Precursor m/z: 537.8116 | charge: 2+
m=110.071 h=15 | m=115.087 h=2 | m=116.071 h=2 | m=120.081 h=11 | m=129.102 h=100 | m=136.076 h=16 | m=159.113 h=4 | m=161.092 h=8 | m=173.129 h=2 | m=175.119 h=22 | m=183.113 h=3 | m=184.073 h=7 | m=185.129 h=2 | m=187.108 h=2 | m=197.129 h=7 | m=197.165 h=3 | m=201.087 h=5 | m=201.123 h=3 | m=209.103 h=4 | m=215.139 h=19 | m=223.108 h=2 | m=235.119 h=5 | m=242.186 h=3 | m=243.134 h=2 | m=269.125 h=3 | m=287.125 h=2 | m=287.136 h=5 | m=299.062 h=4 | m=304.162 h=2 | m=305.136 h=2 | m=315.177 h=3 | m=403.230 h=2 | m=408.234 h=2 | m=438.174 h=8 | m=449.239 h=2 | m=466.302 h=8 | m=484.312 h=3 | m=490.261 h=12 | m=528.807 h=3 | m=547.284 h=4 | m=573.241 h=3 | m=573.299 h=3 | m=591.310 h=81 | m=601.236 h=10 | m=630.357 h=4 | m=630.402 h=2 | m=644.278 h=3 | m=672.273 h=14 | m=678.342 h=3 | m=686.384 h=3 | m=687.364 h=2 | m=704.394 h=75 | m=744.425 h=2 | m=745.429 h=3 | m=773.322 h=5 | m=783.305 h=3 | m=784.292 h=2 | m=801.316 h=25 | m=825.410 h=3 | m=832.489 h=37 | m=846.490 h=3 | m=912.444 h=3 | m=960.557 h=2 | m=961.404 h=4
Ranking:
* ELKITSVER: firm, 99%
Elemental formula: C46H83N13O16
Error: +0.5 ppm
Share of listed intensity explained: 48%
Organism: Homo sapiens
Measured neutral mass: 1073.609 Da
Residues the ladder does not order: E1-L2
Labelled peaks:
m/z 159.113: internal SV-CO
m/z 175.119: y1
m/z 187.108: internal SV
m/z 215.139: a2
m/z 242.186: internal LK
m/z 243.134: b2
m/z 287.136: y2-NH3
m/z 304.162: y2
m/z 403.230: y3
m/z 408.234: y7-NH3++
m/z 466.302: b4-H2O
m/z 484.312: b4
m/z 490.261: y4
m/z 528.807: parent-H2O++
m/z 573.299: y5-H2O
m/z 591.310: y5
m/z 686.384: y6-H2O
m/z 687.364: y6-NH3
m/z 704.394: y6
m/z 832.489: y7

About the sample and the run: Source species: Homo sapiens. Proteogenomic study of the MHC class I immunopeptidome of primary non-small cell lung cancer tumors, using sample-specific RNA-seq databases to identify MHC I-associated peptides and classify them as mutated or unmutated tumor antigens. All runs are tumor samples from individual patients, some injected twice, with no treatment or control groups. Conditions of this sample: material: lung tumor tissue; clinical group: non-small cell lung carcinoma; extract: MHC class I immunoprecipitation (W6/32), eluted peptides. Protease: none. Source instrument: orbitrap.